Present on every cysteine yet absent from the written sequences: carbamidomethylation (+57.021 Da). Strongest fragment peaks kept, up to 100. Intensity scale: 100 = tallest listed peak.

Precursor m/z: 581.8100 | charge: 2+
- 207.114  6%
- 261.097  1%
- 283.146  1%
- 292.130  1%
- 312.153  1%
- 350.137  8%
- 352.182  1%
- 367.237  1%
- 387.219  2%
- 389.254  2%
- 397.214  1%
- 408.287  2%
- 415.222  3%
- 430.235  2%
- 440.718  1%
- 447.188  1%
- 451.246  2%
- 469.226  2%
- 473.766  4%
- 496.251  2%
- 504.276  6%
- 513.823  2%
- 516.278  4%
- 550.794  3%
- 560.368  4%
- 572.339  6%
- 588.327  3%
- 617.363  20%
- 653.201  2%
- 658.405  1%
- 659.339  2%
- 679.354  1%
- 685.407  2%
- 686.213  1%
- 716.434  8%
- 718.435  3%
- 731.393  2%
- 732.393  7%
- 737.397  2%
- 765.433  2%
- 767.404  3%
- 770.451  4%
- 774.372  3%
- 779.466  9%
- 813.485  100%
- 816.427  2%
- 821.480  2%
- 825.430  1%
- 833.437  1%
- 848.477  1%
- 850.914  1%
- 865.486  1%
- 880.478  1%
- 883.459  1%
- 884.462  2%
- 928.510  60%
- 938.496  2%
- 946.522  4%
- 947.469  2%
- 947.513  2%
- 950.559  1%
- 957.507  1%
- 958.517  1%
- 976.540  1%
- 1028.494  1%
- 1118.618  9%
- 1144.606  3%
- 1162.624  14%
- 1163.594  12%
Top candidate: SFDPVLDK(+86.04)R (confidence 90%)
Elemental formula: C52H83N13O17; Calculated monoisotopic mass: 1161.6030 Da; Error: +2.1 ppm; Bond coverage: 6 of 8; Protein match: Ubiquinone biosynthesis O-methyltransferase, mitochondrial (Coq3, Q8BMS4); Measured neutral mass: 1161.605 Da
Interpreted peaks: y(6) 813.485 | y(7) 928.510 | y(4) 617.363 | b(3) 350.137 | y(5) 716.434 | a(2) 207.114 | y(3) 504.276 | b(7) 774.372 | b(6) 659.339 | y(2) 389.254 | b(4) 447.188

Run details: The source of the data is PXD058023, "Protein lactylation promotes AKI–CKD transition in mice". This sample is of Mus musculus origin. Sample conditions: material: kidney. Cleaved with trypsin. What were the spectra measured on? timsTOF Pro. Fragment m/z values are singly charged equivalents where a charge could be assigned, and as recorded otherwise.